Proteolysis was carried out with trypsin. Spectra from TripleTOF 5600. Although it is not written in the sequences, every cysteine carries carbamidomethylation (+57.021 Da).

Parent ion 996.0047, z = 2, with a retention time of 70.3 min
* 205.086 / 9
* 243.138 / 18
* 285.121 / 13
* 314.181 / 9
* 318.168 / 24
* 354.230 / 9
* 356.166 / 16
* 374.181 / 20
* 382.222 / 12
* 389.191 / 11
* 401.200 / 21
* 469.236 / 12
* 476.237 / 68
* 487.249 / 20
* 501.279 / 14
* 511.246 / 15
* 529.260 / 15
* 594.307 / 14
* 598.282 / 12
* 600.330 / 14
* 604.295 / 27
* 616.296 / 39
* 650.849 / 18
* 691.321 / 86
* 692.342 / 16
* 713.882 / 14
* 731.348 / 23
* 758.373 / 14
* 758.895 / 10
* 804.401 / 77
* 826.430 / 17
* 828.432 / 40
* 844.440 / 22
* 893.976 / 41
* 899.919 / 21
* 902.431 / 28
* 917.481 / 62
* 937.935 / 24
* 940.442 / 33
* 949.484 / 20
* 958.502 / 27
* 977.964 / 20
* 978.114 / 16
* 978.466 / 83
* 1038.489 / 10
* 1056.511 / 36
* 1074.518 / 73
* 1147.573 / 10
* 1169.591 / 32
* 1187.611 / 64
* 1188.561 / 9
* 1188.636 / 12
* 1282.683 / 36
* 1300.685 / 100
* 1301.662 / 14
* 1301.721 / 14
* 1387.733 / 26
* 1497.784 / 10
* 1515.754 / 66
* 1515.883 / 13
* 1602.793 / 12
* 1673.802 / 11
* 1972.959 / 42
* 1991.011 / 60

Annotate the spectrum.
ion	m/z
b12	1300.685
y8	691.321
y9	804.401
b10	1074.518
y5	476.237
b15	1515.754
b11	1187.611
y10	917.481
precursor	1991.011
b10-H2O	1056.511
b12-H2O	1282.683
b11-H2O	1169.591
y7	604.295
b13	1387.733
y3	318.168
b7	731.348
b8	844.440
int SALE	401.200
b8-H2O	826.430
y6-H2O	529.260
b16	1602.793
y12	1147.573
b15-H2O	1497.784
y2	205.086

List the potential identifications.
1) QASITTELTEIISGASALEG	90%

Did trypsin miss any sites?
No missed sites.